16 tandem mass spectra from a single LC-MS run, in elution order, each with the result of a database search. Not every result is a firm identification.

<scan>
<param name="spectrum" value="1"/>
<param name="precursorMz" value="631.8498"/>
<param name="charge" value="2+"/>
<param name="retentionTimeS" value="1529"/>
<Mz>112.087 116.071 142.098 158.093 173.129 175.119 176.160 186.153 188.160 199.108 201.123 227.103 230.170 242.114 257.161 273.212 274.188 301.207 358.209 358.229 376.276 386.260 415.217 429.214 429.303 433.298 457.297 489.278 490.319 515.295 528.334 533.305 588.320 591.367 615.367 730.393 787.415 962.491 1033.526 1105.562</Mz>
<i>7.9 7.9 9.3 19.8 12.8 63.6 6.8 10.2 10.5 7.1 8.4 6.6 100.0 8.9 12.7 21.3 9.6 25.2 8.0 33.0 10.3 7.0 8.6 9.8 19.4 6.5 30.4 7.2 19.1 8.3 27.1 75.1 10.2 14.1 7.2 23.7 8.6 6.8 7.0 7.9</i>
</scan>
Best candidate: [+229.1629]-AGVASDGTTVR [0.99]
Mods: a TMT 6/10/11-plex tag on the N-terminus | Matched intensity: 75% | Peptide ends: one end was not made by the enzyme
Fragment annotation: 175.119 (y(1)), 274.188 (y(2)), 533.305 (y(5)), 962.491 (y(10)), 301.207 (b(1)), 358.229 (b(2)), 457.297 (b(3)), 528.334 (b(4)), 615.367 (b(5)), 730.393 (b(6)), 787.415 (b(7)), 158.093 (y(1)-NH3), 257.161 (y(2)-NH3), 358.209 (y(3)-NH3), 515.295 (y(5)-H2O), 273.212 (a(1)), 429.303 (a(3)), 173.129 (TV-CO internal), 201.123 (TV internal), 112.087 (imm R-NH3), 230.170 (tag ion)

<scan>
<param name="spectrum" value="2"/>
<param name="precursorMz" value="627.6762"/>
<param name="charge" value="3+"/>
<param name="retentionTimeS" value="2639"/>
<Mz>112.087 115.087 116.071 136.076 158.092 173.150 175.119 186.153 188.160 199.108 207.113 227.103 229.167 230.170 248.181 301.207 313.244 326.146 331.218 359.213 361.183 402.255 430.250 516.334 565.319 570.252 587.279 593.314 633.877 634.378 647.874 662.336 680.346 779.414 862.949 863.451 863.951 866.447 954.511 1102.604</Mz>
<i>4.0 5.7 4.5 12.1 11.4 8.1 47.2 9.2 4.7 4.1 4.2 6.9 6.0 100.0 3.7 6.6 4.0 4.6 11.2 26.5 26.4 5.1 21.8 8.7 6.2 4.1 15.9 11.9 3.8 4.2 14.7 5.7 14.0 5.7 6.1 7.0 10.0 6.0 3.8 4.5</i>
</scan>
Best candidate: [+229.1629]-EAYSVSAK[+229.1629]PEGER [0.99]
Mods: a TMT 6/10/11-plex tag on the N-terminus and a TMT 6/10/11-plex tag on K8 | Matched intensity: 80% | From protein: Multifunctional fusion protein (rbcS, Q4G3F3) | Peptide ends: one end was not made by the enzyme
Fragment annotation: 175.119 (y(1)), 361.183 (y(3)), 587.279 (y(5)), 1102.604 (y(8)), 359.213 (b(1)), 430.250 (b(2)), 593.314 (b(3)), 680.346 (b(4)), 779.414 (b(5)), 866.447 (b(6)), 647.874 (b(8)(2+)), 158.092 (y(1)-NH3), 570.252 (y(5)-NH3), 662.336 (b(4)-H2O), 331.218 (a(1)), 402.255 (a(2)), 565.319 (a(3)), 199.108 (PE-CO internal), 227.103 (PE internal), 516.334 (SAK[+229.1629] internal), 112.087 (imm R-NH3), 136.076 (imm Y), 230.170 (tag ion)

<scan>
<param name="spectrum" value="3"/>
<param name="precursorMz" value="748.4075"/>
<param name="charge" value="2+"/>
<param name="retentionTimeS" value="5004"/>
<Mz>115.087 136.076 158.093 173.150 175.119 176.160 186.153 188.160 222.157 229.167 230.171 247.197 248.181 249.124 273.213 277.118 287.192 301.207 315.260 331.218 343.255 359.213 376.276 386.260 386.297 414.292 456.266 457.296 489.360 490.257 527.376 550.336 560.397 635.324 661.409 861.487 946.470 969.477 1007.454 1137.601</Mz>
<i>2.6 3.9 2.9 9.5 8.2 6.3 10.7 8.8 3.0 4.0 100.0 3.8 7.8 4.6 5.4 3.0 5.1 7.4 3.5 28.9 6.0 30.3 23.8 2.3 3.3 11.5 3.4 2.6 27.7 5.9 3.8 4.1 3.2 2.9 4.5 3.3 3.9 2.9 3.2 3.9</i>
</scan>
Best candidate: [+229.1629]-EP[+15.9949]YAEGDLK[+229.1629] [0.55]
Fragment annotation: 376.276 (y(1)), 489.360 (y(2)), 661.409 (y(4)), 861.487 (y(6)), 1137.601 (y(8)), 359.213 (b(1)), 635.324 (b(3)), 1007.454 (b(7)), 331.218 (a(1)), 136.076 (imm Y), 230.171 (tag ion)

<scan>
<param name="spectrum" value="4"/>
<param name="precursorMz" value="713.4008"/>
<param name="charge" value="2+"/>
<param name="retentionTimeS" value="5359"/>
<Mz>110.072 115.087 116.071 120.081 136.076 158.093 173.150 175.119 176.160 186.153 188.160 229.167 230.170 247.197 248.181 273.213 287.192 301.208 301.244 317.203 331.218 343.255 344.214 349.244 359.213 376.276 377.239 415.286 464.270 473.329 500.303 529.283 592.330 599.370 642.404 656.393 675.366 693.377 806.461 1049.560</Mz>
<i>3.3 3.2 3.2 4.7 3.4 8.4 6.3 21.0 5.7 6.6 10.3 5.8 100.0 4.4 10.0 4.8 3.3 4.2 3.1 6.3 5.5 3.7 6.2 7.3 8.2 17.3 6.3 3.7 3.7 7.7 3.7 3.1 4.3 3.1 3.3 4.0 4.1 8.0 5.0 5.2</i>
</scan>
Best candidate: [+229.1629]-FSQTIVSTSAR [0.99]
Mods: a TMT 6/10/11-plex tag on the N-terminus | Matched intensity: 54% | Peptide ends: one end was not made by the enzyme
Fragment annotation: 175.119 (y(1)), 1049.560 (y(10)), 377.239 (b(1)), 464.270 (b(2)), 592.330 (b(3)), 693.377 (b(4)), 806.461 (b(5)), 158.093 (y(1)-NH3), 675.366 (b(4)-H2O), 349.244 (a(1)), 120.081 (imm F), 230.170 (tag ion)

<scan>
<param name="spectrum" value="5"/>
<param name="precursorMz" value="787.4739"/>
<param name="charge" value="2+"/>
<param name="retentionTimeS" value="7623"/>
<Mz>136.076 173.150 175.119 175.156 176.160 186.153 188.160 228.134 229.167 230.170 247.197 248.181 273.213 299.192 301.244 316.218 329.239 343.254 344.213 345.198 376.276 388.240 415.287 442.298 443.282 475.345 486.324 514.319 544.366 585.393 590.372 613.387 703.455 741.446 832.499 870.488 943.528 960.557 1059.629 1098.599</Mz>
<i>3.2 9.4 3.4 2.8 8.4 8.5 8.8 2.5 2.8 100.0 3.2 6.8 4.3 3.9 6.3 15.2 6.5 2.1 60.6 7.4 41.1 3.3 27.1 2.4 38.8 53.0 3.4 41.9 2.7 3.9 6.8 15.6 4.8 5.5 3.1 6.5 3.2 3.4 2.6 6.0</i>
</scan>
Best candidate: [+229.1629]-NVAVQELDVK[+229.1629] via the M+1 peak [0.99]
Mods: a TMT 6/10/11-plex tag on the N-terminus and a TMT 6/10/11-plex tag on K10 | Matched intensity: 82% | From protein: MSP domain-containing protein (EHUX00137_LOCUS15497, A0A7S3S7A6)
Fragment annotation: 376.276 (y(1)), 475.345 (y(2)), 590.372 (y(3)), 703.455 (y(4)), 832.499 (y(5)), 960.557 (y(6)), 1059.629 (y(7)), 344.213 (b(1)), 443.282 (b(2)), 514.319 (b(3)), 613.387 (b(4)), 741.446 (b(5)), 870.488 (b(6)), 1098.599 (b(8)), 943.528 (y(6)-NH3), 316.218 (a(1)), 415.287 (a(2)), 486.324 (a(3)), 585.393 (a(4)), 228.134 (VQ internal), 230.170 (tag ion)

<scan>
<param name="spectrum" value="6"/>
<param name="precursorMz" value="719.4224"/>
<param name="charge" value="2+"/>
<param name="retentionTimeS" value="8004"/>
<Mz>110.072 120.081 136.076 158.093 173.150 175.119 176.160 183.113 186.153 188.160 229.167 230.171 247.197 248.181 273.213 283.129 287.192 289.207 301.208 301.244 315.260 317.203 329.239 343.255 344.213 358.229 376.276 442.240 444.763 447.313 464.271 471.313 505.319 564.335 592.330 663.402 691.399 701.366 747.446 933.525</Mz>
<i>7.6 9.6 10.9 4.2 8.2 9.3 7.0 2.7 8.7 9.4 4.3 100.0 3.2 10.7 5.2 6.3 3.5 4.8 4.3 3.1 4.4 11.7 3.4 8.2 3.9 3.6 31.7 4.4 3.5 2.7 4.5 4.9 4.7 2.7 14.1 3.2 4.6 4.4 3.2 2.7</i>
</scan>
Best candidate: [+229.1629]-SFQVLEEK[+229.1629] [0.99]
Mods: a TMT 6/10/11-plex tag on the N-terminus and a TMT 6/10/11-plex tag on K8 | Matched intensity: 57% | From protein: Oxygen-evolving enhancer protein 1 of photosystem II (PSBO_2, R1D369) | Peptide ends: one end was not made by the enzyme
Fragment annotation: 376.276 (y(1)), 505.319 (y(2)), 747.446 (y(4)), 317.203 (b(1)), 464.271 (b(2)), 592.330 (b(3)), 691.399 (b(4)), 933.525 (b(6)), 289.207 (a(1)), 564.335 (a(3)), 663.402 (a(4)), 120.081 (imm F), 230.171 (tag ion)

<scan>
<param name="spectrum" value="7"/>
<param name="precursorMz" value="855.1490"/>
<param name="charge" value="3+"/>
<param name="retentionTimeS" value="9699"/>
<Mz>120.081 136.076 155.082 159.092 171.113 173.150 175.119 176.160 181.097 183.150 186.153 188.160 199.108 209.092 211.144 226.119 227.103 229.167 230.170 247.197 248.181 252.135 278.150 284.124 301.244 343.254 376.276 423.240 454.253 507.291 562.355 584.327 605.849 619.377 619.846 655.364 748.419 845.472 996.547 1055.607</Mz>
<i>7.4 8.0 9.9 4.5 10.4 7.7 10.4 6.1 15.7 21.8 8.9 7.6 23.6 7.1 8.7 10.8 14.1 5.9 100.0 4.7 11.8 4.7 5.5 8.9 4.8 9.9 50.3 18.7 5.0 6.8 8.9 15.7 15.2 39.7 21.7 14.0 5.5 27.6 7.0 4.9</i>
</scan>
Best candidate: [+229.1629]-WTRPTAAPGAAPTPLPEGWK[+229.1629] via the M+1 peak [0.99]
Mods: a TMT 6/10/11-plex tag on the N-terminus and a TMT 6/10/11-plex tag on K20 | Matched intensity: 59%
Fragment annotation: 376.276 (y(1)), 562.355 (y(2)), 619.377 (y(3)), 748.419 (y(4)), 845.472 (y(5)), 423.240 (y(5)(2+)), 1055.607 (y(7)), 507.291 (b(7)(2+)), 584.327 (b(9)(2+)), 619.846 (b(10)(2+)), 655.364 (b(11)(2+)), 996.547 (b(7)-NH3), 226.119 (APG internal), 284.124 (PEG internal), 159.092 (imm W), 230.170 (tag ion)

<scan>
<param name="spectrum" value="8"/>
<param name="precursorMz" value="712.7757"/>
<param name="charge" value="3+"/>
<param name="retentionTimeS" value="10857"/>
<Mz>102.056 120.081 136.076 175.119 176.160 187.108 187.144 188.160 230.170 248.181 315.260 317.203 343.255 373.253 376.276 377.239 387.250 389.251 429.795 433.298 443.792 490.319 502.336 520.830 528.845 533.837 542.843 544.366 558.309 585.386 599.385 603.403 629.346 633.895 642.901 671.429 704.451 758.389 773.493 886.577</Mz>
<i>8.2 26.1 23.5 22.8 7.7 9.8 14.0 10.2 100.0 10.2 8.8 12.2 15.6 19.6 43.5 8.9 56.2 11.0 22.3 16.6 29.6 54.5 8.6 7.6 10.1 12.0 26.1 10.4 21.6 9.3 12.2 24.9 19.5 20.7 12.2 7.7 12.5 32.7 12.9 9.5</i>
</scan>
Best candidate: [+229.1629]-K[+229.1629]GELPTLSFTLGGK[+229.1629] via the M+1 peak [0.99]
Mods: a TMT 6/10/11-plex tag on the N-terminus, a TMT 6/10/11-plex tag on K1 and a TMT 6/10/11-plex tag on K14 | Matched intensity: 60%
Fragment annotation: 376.276 (y(1)), 433.298 (y(2)), 490.319 (y(3)), 603.403 (y(4)), 704.451 (y(5)), 773.493 (b(3)), 387.250 (b(3)(2+)), 886.577 (b(4)), 443.792 (b(4)(2+)), 542.843 (b(6)(2+)), 599.385 (b(7)(2+)), 642.901 (b(8)(2+)), 533.837 (b(6)-H2O(2+)), 633.895 (b(8)-H2O(2+)), 102.056 (imm E), 120.081 (imm F), 230.170 (tag ion)

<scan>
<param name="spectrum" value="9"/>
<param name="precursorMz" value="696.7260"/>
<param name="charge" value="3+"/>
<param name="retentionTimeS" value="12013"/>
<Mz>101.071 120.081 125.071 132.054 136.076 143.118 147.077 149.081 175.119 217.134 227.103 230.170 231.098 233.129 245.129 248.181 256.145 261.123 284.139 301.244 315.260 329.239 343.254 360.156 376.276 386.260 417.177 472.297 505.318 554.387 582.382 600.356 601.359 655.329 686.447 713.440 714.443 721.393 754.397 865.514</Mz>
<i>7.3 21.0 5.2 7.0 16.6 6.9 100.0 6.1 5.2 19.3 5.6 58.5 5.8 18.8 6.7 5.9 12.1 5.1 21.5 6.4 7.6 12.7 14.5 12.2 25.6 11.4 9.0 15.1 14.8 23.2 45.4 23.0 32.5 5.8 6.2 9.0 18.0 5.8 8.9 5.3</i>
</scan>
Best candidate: [+229.1629]-VGPVPWLQPYTDEK[+229.1629] via the M+1 peak [0.99]
Mods: a TMT 6/10/11-plex tag on the N-terminus and a TMT 6/10/11-plex tag on K14 | Matched intensity: 36%
Fragment annotation: 376.276 (y(1)), 505.318 (y(2)), 721.393 (y(4)), 329.239 (b(1)), 386.260 (b(2)), 582.382 (b(4)), 865.514 (b(6)), 301.244 (a(1)), 554.387 (a(4)), 101.071 (imm Q), 136.076 (imm Y), 230.170 (tag ion)

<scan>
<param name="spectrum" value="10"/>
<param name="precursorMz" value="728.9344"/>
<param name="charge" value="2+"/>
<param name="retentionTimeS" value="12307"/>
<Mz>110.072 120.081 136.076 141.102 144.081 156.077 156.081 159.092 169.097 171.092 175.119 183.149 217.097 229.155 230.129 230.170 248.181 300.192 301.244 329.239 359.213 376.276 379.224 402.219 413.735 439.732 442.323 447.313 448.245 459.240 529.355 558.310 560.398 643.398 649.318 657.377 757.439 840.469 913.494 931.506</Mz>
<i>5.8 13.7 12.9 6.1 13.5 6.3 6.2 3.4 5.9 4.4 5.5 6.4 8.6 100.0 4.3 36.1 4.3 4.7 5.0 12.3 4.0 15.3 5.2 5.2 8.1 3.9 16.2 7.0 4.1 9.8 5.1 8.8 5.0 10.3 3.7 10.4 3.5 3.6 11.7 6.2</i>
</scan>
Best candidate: [+229.1629]-VISNNSSLLAPL [0.99]
Mods: a TMT 6/10/11-plex tag on the N-terminus | Matched intensity: 54% | From protein: T-complex protein 1 subunit delta (EMIHUDRAFT_463324, R1ETU1) | Peptide ends: one end was not made by the enzyme
Fragment annotation: 229.155 (y(2)), 300.192 (y(3)), 329.239 (b(1)), 442.323 (b(2)), 529.355 (b(3)), 643.398 (b(4)), 757.439 (b(5)), 931.506 (b(7)), 913.494 (b(7)-H2O), 301.244 (a(1)), 141.102 (AP-CO internal), 169.097 (AP internal), 230.170 (tag ion)

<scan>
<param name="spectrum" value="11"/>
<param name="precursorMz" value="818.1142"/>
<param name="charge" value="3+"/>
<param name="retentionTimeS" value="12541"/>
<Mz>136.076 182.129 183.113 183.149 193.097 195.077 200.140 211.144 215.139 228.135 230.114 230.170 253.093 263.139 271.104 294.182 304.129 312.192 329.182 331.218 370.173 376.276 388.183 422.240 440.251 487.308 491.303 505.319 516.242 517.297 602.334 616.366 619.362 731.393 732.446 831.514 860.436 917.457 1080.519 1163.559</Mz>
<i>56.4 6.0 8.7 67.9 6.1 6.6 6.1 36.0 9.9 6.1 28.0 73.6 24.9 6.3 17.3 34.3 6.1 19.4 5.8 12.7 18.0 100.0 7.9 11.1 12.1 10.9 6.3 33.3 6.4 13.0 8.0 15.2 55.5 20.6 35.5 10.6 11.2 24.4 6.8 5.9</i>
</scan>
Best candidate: [+229.1629]-TWVDEGYTPLTQVINEK[+229.1629] via the M+1 peak [0.99]
Mods: a TMT 6/10/11-plex tag on the N-terminus and a TMT 6/10/11-plex tag on K17 | Matched intensity: 85%
Fragment annotation: 376.276 (y(1)), 505.319 (y(2)), 619.362 (y(3)), 732.446 (y(4)), 831.514 (y(5)), 331.218 (b(1)), 517.297 (b(2)), 616.366 (b(3)), 731.393 (b(4)), 860.436 (b(5)), 917.457 (b(6)), 1080.519 (b(7)), 487.308 (y(2)-H2O), 602.334 (y(3)-NH3), 1163.559 (b(8)-H2O), 183.149 (PL-CO internal), 200.140 (QV-CO internal), 211.144 (PL internal), 215.139 (LT internal), 228.135 (QV internal), 230.114 (TQ internal), 294.182 (TPL-H2O internal), 312.192 (TPL internal), 329.182 (TQV internal), 440.251 (PLTQ internal), 136.076 (imm Y), 230.170 (tag ion)

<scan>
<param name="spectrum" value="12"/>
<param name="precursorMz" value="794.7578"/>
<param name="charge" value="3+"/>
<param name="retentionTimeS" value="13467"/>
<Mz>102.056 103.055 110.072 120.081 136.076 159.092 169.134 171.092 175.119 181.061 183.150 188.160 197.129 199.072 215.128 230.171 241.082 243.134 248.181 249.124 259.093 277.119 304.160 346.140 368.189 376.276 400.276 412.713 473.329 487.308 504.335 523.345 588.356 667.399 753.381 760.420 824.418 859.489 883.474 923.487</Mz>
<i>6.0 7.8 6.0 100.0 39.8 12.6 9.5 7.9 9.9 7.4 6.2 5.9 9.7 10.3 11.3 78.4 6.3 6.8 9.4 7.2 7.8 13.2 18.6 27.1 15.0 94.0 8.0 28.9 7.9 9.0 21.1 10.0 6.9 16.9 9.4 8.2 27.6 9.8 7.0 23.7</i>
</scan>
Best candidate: [+229.1629]-M[+15.9949]FTQAVFESVLSEYQK[+229.1629] via the M+1 peak [0.90]
Mods: a TMT 6/10/11-plex tag on the N-terminus, oxidation on M1 and a TMT 6/10/11-plex tag on K16 | Matched intensity: 65% | From protein: Uncharacterized protein (EMIHUDRAFT_450657, R1EBL1)
Fragment annotation: 376.276 (y(1)), 504.335 (y(2)), 667.399 (y(3)), 883.474 (y(5)), 753.381 (b(4)), 824.418 (b(5)), 923.487 (b(6)), 487.308 (y(2)-NH3), 760.420 (b(5)-CH4SO), 859.489 (b(6)-CH4SO), 249.124 (FT internal), 277.119 (FE internal), 102.056 (imm E), 120.081 (imm F), 136.076 (imm Y), 230.171 (tag ion)

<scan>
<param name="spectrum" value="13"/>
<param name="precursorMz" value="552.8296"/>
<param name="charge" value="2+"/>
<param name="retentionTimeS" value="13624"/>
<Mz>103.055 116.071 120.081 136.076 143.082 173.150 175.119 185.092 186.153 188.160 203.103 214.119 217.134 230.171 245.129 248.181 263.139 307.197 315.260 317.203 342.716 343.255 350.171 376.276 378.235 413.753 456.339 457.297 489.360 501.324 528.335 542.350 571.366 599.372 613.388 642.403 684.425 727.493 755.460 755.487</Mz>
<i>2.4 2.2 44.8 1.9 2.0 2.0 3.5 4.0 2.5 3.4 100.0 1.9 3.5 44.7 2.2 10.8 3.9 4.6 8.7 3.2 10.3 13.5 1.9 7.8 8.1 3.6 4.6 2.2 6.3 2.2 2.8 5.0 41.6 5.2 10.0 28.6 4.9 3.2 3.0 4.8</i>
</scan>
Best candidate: [+229.1629]-IIDALFPS [0.99]
Mods: a TMT 6/10/11-plex tag on the N-terminus | Matched intensity: 73% | Peptide ends: one end was not made by the enzyme
Fragment annotation: 203.103 (y(2)), 350.171 (y(3)), 343.255 (b(1)), 456.339 (b(2)), 571.366 (b(3)), 642.403 (b(4)), 755.487 (b(5)), 185.092 (y(2)-H2O), 315.260 (a(1)), 727.493 (a(5)), 217.134 (FP-CO internal), 245.129 (FP internal), 120.081 (imm F), 230.171 (tag ion)

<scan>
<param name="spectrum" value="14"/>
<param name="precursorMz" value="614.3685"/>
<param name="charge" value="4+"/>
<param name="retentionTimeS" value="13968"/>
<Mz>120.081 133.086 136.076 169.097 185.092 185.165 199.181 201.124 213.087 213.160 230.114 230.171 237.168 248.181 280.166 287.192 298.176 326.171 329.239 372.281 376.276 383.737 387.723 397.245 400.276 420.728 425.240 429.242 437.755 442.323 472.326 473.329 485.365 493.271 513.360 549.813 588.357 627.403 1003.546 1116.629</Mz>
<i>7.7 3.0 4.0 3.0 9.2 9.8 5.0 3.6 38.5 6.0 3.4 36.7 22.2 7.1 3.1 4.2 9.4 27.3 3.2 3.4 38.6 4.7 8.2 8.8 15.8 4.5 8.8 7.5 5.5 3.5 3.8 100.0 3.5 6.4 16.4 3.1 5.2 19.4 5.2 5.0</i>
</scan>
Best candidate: [+229.1629]-GLINM[+15.9949]TQIPDIVILVDPK[+229.1629] via the M+1 peak [0.99]
Mods: a TMT 6/10/11-plex tag on the N-terminus, oxidation on M5 and a TMT 6/10/11-plex tag on K18 | Matched intensity: 78% | From protein: Small ribosomal subunit protein uS2c (rps2, Q4G3A3)
Fragment annotation: 376.276 (y(1)), 473.329 (y(2)), 237.168 (y(2)(2+)), 588.357 (y(3)), 287.192 (b(1)), 400.276 (b(2)), 513.360 (b(3)), 627.403 (b(4)), 1003.546 (b(7)), 1116.629 (b(8)), 372.281 (a(2)), 485.365 (a(3)), 185.092 (PD-CO internal), 185.165 (IV-CO internal), 213.087 (PD internal), 213.160 (IV internal), 230.114 (TQ internal), 326.171 (IPD internal), 425.240 (PDIV internal), 230.171 (tag ion)

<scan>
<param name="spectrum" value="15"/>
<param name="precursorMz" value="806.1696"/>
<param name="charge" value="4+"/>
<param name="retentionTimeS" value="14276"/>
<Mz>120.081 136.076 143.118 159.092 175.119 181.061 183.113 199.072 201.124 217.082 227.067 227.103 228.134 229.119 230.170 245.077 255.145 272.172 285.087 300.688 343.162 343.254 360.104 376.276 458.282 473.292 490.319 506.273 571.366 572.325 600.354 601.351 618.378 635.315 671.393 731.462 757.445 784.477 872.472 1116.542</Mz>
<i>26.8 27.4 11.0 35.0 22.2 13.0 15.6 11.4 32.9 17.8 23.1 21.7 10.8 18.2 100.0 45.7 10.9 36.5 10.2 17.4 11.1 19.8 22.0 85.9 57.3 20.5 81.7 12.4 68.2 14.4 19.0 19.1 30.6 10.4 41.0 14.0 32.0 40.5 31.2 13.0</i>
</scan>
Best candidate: [+229.1629]-IDLWDEDALGGNDYLGGLDLDLQNK[+229.1629] via the M+1 peak [0.90]
Mods: a TMT 6/10/11-plex tag on the N-terminus and a TMT 6/10/11-plex tag on K25 | Matched intensity: 71% | From protein: Uncharacterized protein (EMIHUDRAFT_465924, R1BA20)
Fragment annotation: 376.276 (y(1)), 490.319 (y(2)), 618.378 (y(3)), 731.462 (y(4)), 343.254 (b(1)), 458.282 (b(2)), 571.366 (b(3)), 757.445 (b(4)), 872.472 (b(5)), 1116.542 (b(7)), 473.292 (y(2)-NH3), 601.351 (y(3)-NH3), 201.124 (DL-CO internal), 217.082 (DE-CO internal), 227.067 (DE-H2O internal), 228.134 (LGG internal), 229.119 (DL internal), 245.077 (DE internal), 343.162 (GGLD internal), 360.104 (DED internal), 136.076 (imm Y), 159.092 (imm W), 230.170 (tag ion)

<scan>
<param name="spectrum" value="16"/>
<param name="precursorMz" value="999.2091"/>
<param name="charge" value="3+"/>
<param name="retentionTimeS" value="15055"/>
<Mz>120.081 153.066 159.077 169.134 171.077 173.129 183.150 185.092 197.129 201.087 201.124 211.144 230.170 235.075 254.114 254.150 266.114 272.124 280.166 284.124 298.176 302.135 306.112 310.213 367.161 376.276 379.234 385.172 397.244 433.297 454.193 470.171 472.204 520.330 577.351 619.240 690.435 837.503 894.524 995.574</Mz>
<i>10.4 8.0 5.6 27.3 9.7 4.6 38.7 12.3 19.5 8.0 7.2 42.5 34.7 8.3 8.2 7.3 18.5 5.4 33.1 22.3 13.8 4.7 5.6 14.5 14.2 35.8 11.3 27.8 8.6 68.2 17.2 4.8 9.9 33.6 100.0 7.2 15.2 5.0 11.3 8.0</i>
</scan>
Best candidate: [+229.1629]-M[+15.9949]AASAEDNENLVPVTVLTGFLGSGK[+229.1629] via the M+1 peak [0.85]
Mods: a TMT 6/10/11-plex tag on the N-terminus, oxidation on M1 and a TMT 6/10/11-plex tag on K25 | Matched intensity: 52%
Fragment annotation: 376.276 (y(1)), 433.297 (y(2)), 520.330 (y(3)), 577.351 (y(4)), 690.435 (y(5)), 837.503 (y(6)), 894.524 (y(7)), 995.574 (y(8)), 280.166 (PVT-H2O internal), 298.176 (PVT internal), 310.213 (LVP internal), 397.244 (VPVT internal), 120.081 (imm F), 230.170 (tag ion)

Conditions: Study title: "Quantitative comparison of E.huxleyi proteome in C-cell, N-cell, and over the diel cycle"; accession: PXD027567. The sample was sourced from Emiliania huxleyi. The proteins underwent trypsin digestion. Acquisition details: instrument Q Exactive HF, fragmentation HCD.